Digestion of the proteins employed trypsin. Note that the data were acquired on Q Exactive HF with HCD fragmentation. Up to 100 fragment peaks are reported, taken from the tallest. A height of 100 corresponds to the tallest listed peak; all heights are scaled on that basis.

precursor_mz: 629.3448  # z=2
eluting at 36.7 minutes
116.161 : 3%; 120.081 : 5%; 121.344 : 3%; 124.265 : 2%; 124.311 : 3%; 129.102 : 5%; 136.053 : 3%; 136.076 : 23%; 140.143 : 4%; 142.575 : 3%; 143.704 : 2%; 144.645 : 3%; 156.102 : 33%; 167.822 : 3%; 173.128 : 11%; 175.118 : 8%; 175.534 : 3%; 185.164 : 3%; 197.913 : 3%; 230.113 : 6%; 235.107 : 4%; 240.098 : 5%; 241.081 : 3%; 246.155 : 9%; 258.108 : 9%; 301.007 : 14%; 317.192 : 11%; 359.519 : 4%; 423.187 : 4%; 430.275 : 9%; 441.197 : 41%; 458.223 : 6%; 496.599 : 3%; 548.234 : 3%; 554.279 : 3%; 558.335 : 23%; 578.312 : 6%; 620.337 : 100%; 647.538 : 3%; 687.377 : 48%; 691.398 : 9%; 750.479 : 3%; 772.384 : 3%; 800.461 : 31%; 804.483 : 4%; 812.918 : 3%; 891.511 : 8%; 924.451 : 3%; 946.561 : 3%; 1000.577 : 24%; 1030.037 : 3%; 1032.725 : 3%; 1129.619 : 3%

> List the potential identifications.
QEK(lac)LEQLAAR
Match probability: 90%
Runners-up: n/a

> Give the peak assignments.
175.118: y1+
230.113: a2+
240.098: b2-H2O+
241.081: b2-NH3+
246.155: y2+
258.108: b2+
317.192: y3+
430.275: y4+
441.197: b3-NH3+
458.223: b3+
554.279: b4-NH3+
558.335: y5+
620.337: precursor-H2O++
687.377: y6+
800.461: y7+
1000.577: y8+
1129.619: y9+

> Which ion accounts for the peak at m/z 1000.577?
m/z 1000.577 is due to y8+, that is, the last 8 residues (KLEQLAAR), charge 1+.

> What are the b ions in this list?
b2 and b3.

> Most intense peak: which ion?
The ion precursor-H2O++ gives the peak at m/z 620.337; it corresponds to the whole peptide after loss of water.